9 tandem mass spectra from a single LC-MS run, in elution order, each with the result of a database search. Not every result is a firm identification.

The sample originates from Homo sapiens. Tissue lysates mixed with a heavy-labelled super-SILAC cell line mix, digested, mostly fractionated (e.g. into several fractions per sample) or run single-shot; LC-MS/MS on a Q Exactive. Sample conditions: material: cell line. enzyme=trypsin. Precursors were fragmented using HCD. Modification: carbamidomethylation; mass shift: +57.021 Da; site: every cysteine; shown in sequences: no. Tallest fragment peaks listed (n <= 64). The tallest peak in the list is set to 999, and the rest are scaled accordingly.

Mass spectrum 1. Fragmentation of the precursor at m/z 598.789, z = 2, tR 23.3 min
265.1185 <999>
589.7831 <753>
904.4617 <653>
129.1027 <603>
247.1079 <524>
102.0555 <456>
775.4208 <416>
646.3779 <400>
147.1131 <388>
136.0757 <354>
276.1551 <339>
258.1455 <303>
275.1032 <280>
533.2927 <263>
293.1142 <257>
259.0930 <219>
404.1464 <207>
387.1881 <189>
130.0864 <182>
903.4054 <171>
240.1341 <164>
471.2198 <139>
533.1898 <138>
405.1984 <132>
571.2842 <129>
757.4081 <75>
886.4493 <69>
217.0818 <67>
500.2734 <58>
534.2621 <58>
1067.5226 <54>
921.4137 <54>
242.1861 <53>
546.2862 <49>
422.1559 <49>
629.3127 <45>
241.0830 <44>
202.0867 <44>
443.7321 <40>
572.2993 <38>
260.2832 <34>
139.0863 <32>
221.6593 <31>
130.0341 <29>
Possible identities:
1. EYEELKEEK (prob. 99%)
Modified residues: none; Backbone bonds with an ion: 8 of 8
Fragment matches:
* 147.1131 = y1
* 276.1551 = y2
* 405.1984 = y3
* 533.2927 = y4
* 646.3779 = y5
* 775.4208 = y6
* 904.4617 = y7
* 1067.5226 = y8
* 534.2621 = y8^2
* 293.1142 = b2
* 422.1559 = b3
* 921.4137 = b7
* 129.1027 = y1-H2O
* 130.0864 = y1-NH3
* 258.1455 = y2-H2O
* 387.1881 = y3-H2O
* 757.4081 = y6-H2O
* 886.4493 = y7-H2O
* 443.7321 = y7-H2O^2
* 275.1032 = b2-H2O
* 404.1464 = b3-H2O
* 533.1898 = b4-H2O
* 903.4054 = b7-H2O
* 102.0555 = a1
* 265.1185 = a2
* 589.7831 = parent-H2O^2
* 241.0830 = internal EE-H2O
* 242.1861 = internal LK
* 259.0930 = internal EE
* 500.2734 = internal EELK
* 136.0757 = imm Y

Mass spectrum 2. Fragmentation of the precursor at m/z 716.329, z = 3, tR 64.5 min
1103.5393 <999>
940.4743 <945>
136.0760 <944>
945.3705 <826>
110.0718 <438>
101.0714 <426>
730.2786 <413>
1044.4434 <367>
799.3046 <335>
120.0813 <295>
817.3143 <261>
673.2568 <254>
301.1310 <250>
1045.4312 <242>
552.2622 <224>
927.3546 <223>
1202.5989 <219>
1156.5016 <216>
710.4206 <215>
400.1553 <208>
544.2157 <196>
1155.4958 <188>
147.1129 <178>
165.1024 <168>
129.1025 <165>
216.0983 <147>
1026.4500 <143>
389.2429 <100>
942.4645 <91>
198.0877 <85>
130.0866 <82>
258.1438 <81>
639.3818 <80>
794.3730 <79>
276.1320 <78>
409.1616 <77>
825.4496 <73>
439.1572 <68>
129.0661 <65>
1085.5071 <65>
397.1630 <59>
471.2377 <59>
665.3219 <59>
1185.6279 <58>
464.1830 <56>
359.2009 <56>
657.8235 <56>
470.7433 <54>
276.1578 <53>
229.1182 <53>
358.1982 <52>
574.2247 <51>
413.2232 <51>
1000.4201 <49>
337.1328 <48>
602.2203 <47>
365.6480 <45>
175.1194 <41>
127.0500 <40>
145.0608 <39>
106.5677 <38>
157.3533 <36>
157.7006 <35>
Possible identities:
1. HYNEEGSQVYN[Deamidated]DAHILEK (prob. 99%)
Modified residues: deamidation on N11; Backbone bonds with an ion: 14 of 17
Fragment matches:
* 147.1129 = y1
* 276.1578 = y2
* 389.2429 = y3
* 639.3818 = y5
* 710.4206 = y6
* 825.4496 = y7
* 413.2232 = y7^2
* 940.4743 = y8
* 470.7433 = y8^2
* 1103.5393 = y9
* 1202.5989 = y10
* 301.1310 = b2
* 544.2157 = b4
* 673.2568 = b5
* 337.1328 = b5^2
* 730.2786 = b6
* 365.6480 = b6^2
* 817.3143 = b7
* 409.1616 = b7^2
* 945.3705 = b8
* 1044.4434 = b9
* 129.1025 = y1-H2O
* 130.0866 = y1-NH3
* 258.1438 = y2-H2O
* 397.1630 = b3-H2O
* 799.3046 = b7-H2O
* 400.1553 = b7-H2O^2
* 927.3546 = b8-H2O
* 464.1830 = b8-H2O^2
* 127.0500 = internal GS-H2O
* 145.0608 = internal GS
* 198.0877 = internal SQ-H2O
* 216.0983 = internal SQ
* 439.1572 = internal N[Deamidated]DAH
* 101.0714 = imm Q
* 110.0718 = imm H
* 136.0760 = imm Y

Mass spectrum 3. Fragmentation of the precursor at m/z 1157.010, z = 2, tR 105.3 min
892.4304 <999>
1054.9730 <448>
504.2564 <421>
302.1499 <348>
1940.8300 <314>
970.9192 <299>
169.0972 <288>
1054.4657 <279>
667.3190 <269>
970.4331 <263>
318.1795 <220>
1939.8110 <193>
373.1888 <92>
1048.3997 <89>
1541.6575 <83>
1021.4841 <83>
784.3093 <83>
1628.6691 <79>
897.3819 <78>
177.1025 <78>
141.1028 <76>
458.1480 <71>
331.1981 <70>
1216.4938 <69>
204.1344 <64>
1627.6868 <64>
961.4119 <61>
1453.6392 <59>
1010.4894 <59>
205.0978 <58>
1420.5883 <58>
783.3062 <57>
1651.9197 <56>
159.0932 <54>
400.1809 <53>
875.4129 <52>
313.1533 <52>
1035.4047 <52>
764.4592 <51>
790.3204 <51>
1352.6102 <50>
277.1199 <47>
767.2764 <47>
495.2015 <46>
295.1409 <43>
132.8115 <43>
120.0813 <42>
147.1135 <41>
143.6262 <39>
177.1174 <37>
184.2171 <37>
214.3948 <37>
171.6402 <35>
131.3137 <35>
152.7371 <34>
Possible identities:
1. GFPAPSQSSTSDEEPGAYWNGK isolated at M+1 (prob. 90%)
Modified residues: none; Backbone bonds with an ion: 12 of 21
Fragment matches:
* 147.1135 = y1
* 204.1344 = y2
* 318.1795 = y3
* 504.2564 = y4
* 667.3190 = y5
* 892.4304 = y8
* 1021.4841 = y9
* 1453.6392 = y13
* 1627.6868 = y15
* 1939.8110 = y18
* 970.4331 = y18^2
* 1054.4657 = y20^2
* 205.0978 = b2
* 302.1499 = b3
* 373.1888 = b4
* 1420.5883 = b14
* 875.4129 = y8-NH3
* 961.4119 = y18-H2O^2
* 1628.6691 = b17-NH3
* 177.1025 = a2
* 141.1028 = internal PA-CO
* 169.0972 = internal PA
* 295.1409 = internal PSQ-H2O
* 313.1533 = internal PSQ
* 400.1809 = internal PSQS
* 120.0813 = imm F
* 159.0932 = imm W
* 1054.9730 = y20^2 13C
* 1940.8300 = y18 13C

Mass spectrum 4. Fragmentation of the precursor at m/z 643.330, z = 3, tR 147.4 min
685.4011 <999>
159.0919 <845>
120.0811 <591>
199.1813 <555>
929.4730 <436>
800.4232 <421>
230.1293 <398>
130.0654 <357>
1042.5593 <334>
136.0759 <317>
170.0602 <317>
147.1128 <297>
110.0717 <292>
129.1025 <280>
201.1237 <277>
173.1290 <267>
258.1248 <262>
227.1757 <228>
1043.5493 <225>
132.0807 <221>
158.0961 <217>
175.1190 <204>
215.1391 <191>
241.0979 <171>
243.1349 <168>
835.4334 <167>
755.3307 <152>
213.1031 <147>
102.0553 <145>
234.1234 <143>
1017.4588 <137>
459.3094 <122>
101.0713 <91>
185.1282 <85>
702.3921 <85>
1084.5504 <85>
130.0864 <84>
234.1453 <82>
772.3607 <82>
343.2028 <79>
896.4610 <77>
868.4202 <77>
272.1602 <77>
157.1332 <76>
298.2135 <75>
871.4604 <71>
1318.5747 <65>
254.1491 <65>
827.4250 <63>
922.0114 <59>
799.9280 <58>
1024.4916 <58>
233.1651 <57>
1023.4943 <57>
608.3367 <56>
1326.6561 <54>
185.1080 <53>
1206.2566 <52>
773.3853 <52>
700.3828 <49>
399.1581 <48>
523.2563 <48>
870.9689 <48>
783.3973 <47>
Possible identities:
1. WAASLENLLEDPEGVKR isolated at M+1 (prob. 80%)
2. WAASLEN[Deamidated]LLEDPEGVKR (prob. 5%)
Fragment matches for the first candidate:
* 175.1190 = y1
* 459.3094 = y4
* 685.4011 = y6
* 343.2028 = y6^2
* 800.4232 = y7
* 929.4730 = y8
* 1042.5593 = y9
* 799.9280 = y14^2
* 835.4334 = y15^2
* 870.9689 = y16^2
* 258.1248 = b2
* 772.3607 = b7
* 783.3973 = y7-NH3
* 755.3307 = b7-NH3
* 868.4202 = b8-NH3
* 230.1293 = a2
* 254.1491 = internal ASL-H2O
* 272.1602 = internal ASL
* 102.0553 = imm E
* 159.0919 = imm W

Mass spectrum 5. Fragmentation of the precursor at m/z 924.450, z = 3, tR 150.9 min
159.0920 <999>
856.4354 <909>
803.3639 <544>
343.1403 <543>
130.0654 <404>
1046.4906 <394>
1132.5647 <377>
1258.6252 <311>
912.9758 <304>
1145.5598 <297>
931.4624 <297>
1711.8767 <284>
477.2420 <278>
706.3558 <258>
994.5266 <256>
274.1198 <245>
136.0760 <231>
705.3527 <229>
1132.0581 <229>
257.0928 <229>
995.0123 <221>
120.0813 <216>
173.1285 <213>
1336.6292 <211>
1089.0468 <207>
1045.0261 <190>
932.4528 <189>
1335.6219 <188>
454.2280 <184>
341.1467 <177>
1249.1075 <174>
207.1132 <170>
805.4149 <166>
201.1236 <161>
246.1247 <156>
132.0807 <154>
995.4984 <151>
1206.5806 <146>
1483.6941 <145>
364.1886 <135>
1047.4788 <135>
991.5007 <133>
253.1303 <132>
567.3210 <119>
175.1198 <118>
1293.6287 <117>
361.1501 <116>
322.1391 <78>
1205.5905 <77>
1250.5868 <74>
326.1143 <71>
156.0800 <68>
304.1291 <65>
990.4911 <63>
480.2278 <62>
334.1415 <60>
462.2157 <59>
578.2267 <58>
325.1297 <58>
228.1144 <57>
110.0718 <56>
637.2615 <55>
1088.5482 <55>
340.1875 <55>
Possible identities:
1. WSSFSSTYLPENILVDKPNDQSSR isolated at M+1 (prob. 90%)
Modified residues: none; Backbone bonds with an ion: 15 of 23
Fragment matches:
* 175.1198 = y1
* 477.2420 = y4
* 803.3639 = y7
* 931.4624 = y8
* 1046.4906 = y9
* 1145.5598 = y10
* 1258.6252 = y11
* 1711.8767 = y15
* 856.4354 = y15^2
* 912.9758 = y16^2
* 994.5266 = y17^2
* 1045.0261 = y18^2
* 1088.5482 = y19^2
* 1132.0581 = y20^2
* 1205.5905 = y21^2
* 1249.1075 = y22^2
* 274.1198 = b2
* 361.1501 = b3
* 343.1403 = b3-H2O
* 246.1247 = a2
* 304.1291 = internal SSF-H2O
* 322.1391 = internal SSF
* 340.1875 = internal LPE
* 341.1467 = internal PEN
* 454.2280 = internal LPEN
* 120.0813 = imm F
* 136.0760 = imm Y
* 159.0920 = imm W
* 1089.0468 = y19^2 13C
* 1132.5647 = y20^2 13C

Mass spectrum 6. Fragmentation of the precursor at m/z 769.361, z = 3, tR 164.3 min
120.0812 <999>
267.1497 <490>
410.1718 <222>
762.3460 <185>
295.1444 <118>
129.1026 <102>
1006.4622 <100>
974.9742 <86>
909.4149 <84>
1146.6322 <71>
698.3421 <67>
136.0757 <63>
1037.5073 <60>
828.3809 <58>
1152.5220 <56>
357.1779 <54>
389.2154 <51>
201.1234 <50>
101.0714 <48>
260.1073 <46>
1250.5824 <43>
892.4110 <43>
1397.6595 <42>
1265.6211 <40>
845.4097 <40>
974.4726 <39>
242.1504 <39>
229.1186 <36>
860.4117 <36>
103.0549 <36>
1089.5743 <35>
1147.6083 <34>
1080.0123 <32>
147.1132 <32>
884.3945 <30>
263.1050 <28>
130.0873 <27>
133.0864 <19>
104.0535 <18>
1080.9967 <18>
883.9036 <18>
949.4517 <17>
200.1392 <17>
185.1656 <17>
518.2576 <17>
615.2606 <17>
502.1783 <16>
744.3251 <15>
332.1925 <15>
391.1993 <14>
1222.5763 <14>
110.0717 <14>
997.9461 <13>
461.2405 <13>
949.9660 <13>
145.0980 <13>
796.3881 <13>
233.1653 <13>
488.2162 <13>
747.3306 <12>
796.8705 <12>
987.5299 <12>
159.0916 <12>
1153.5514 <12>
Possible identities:
1. FFDLQMQMLDKFPM[Oxidation]EGGQK (prob. 99%)
Modified residues: oxidation on M14; Backbone bonds with an ion: 13 of 18
Fragment matches:
* 147.1132 = y1
* 332.1925 = y3
* 389.2154 = y4
* 518.2576 = y5
* 762.3460 = y7
* 909.4149 = y8
* 1037.5073 = y9
* 1265.6211 = y11
* 828.3809 = y14^2
* 892.4110 = y15^2
* 1006.4622 = y17^2
* 1080.0123 = y18^2
* 295.1444 = b2
* 410.1718 = b3
* 1397.6595 = b11
* 129.1026 = y1-H2O
* 130.0873 = y1-NH3
* 796.3881 = y14-CH4SO^2
* 860.4117 = y15-CH4SO^2
* 883.9036 = y15-NH3^2
* 974.4726 = y17-CH4SO^2
* 997.9461 = y17-NH3^2
* 267.1497 = a2
* 201.1234 = internal DL-CO
* 229.1186 = internal DL
* 242.1504 = internal LQ
* 260.1073 = internal QM
* 263.1050 = internal FD
* 357.1779 = internal DLQ
* 391.1993 = internal DKF
* 488.2162 = internal DLQM
* 101.0714 = imm Q
* 104.0535 = imm M
* 120.0812 = imm F
* 974.9742 = y17-CH4SO^2 13C

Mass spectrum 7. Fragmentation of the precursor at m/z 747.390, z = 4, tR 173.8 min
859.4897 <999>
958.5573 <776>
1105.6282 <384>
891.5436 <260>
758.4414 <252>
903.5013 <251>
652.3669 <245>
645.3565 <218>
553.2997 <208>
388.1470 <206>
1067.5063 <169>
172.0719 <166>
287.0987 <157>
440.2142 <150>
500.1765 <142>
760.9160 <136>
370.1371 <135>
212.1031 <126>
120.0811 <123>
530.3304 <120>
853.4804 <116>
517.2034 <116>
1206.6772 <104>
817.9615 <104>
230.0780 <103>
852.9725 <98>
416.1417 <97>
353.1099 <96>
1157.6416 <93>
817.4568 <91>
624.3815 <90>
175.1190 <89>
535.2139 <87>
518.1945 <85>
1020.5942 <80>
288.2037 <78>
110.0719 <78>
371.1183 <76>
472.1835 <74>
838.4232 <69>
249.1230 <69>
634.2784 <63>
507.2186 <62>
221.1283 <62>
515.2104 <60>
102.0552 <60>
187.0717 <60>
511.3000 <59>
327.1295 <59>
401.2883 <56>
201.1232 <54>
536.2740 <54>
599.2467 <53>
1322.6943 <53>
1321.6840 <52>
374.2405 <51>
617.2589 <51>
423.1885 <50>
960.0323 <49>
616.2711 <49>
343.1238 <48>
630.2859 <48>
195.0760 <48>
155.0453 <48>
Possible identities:
1. NPDILVGEN[Deamidated]DLTALSYLHEPAVLHNLK (prob. 55%)
2. NPDILVGENDLTALSYLHEPAVLHNLK isolated at M+1 (prob. 35%)
Fragment matches for the first candidate:
* 374.2405 = y3
* 511.3000 = y4
* 624.3815 = y5
* 891.5436 = y8
* 1020.5942 = y9
* 1157.6416 = y10
* 760.9160 = y13^2
* 817.4568 = y14^2
* 852.9725 = y15^2
* 903.5013 = y16^2
* 960.0323 = y17^2
* 212.1031 = b2
* 327.1295 = b3
* 440.2142 = b4
* 553.2997 = b5
* 652.3669 = b6
* 838.4232 = b8
* 195.0760 = b2-NH3
* 423.1885 = b4-NH3
* 536.2740 = b5-NH3
* 102.0552 = imm E
* 110.0719 = imm H
* 817.9615 = y14^2 13C
* 853.4804 = y15^2 13C

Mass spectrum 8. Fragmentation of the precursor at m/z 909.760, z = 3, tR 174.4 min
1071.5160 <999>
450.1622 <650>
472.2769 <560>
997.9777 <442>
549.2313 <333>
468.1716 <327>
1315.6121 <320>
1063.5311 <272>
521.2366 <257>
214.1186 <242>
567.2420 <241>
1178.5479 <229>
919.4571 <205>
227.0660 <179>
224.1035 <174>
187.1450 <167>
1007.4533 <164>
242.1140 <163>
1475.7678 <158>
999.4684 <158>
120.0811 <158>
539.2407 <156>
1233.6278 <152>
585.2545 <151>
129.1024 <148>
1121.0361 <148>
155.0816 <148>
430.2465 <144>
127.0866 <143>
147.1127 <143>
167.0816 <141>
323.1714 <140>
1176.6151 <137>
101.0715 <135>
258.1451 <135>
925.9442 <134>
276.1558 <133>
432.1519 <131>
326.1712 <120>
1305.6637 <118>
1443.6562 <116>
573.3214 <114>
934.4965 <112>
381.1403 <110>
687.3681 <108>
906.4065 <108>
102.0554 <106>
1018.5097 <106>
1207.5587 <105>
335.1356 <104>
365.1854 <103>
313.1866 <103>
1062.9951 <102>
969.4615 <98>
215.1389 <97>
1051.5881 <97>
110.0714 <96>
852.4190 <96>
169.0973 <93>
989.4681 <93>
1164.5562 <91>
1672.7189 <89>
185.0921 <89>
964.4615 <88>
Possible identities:
1. EDGPSVFGSFFLQHCVTMNTPVEK isolated at M+1 (prob. 90%)
Modified residues: only the fixed ones; Backbone bonds with an ion: 17 of 23
Fragment matches:
* 147.1127 = y1
* 276.1558 = y2
* 472.2769 = y4
* 573.3214 = y5
* 687.3681 = y6
* 919.4571 = y8
* 1018.5097 = y9
* 1178.5479 = y10
* 1315.6121 = y11
* 1443.6562 = y12
* 852.4190 = y14^2
* 925.9442 = y15^2
* 969.4615 = y16^2
* 997.9777 = y17^2
* 1071.5160 = y18^2
* 1121.0361 = y19^2
* 1164.5562 = y20^2
* 585.2545 = b6
* 129.1024 = y1-H2O
* 258.1451 = y2-H2O
* 989.4681 = y17-NH3^2
* 1062.9951 = y18-NH3^2
* 227.0660 = b2-H2O
* 381.1403 = b4-H2O
* 468.1716 = b5-H2O
* 567.2420 = b6-H2O
* 102.0554 = a1
* 127.0866 = internal GP-CO
* 155.0816 = internal GP
* 167.0816 = internal PS-H2O
* 185.0921 = internal PS
* 224.1035 = internal GPS-H2O
* 242.1140 = internal GPS
* 326.1712 = internal PVE
* 539.2407 = internal LQHC
* 101.0715 = imm Q
* 110.0714 = imm H
* 120.0811 = imm F

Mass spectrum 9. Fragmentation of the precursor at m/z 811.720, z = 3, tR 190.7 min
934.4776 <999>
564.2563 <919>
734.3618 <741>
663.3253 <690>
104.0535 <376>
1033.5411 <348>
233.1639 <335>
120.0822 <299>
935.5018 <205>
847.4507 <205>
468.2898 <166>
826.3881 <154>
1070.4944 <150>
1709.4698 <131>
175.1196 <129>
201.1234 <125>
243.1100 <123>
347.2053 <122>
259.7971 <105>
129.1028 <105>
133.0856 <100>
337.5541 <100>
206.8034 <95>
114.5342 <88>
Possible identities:
1. FIECYIAEQNMVSIAVGCATR isolated at M+1 (prob. 90%)
Modified residues: only the fixed ones; Backbone bonds with an ion: 9 of 20
Fragment matches:
* 175.1196 = y1
* 347.2053 = y3
* 564.2563 = y5
* 663.3253 = y6
* 734.3618 = y7
* 847.4507 = y8
* 934.4776 = y9
* 1033.5411 = y10
* 826.3881 = b6
* 233.1639 = a2
* 201.1234 = internal SI
* 243.1100 = internal QN
* 104.0535 = imm M
* 120.0822 = imm F